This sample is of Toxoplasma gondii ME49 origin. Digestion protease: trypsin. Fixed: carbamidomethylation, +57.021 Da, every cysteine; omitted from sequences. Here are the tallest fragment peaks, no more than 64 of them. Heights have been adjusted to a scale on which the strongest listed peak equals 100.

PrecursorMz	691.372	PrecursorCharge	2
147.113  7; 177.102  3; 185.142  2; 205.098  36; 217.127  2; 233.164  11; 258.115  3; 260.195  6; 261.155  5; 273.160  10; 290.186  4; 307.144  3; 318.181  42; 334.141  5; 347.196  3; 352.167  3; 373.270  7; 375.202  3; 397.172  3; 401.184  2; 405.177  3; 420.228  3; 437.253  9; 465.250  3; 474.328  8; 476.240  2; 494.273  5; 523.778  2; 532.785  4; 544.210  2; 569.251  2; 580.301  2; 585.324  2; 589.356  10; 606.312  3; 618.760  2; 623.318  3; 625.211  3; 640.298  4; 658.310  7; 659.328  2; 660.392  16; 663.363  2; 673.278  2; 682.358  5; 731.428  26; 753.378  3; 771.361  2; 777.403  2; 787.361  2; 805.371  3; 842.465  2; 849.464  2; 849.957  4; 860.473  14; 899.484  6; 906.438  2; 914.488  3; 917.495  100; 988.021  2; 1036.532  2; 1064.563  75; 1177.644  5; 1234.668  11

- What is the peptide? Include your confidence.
  FGLFGEAADTLLK
ID confidence: 0.99

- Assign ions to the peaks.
  - y1, 147.113
- a2, 177.102
- b2, 205.098
- y2, 260.195
- a3, 290.186
- b3, 318.181
- internal FGE, 334.141
- internal GLFG, 375.202
- internal FGEA, 405.177
- a4, 437.253
- b4, 465.250
- y4, 474.328
- y10-H2O++, 523.778
- y10++, 532.785
- y5, 589.356
- y6, 660.392
- y7, 731.428
- y8-H2O, 842.465
- y8, 860.473
- y9-H2O, 899.484
- y9, 917.495
- y10, 1064.563
- y11, 1177.644
- y12, 1234.668

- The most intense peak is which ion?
  Peak m/z 917.495 -> y9: the last 9 residues (GEAADTLLK), charge 1+.

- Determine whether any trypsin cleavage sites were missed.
  No missed cleavages.

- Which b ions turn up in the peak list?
  b2, b3 and b4.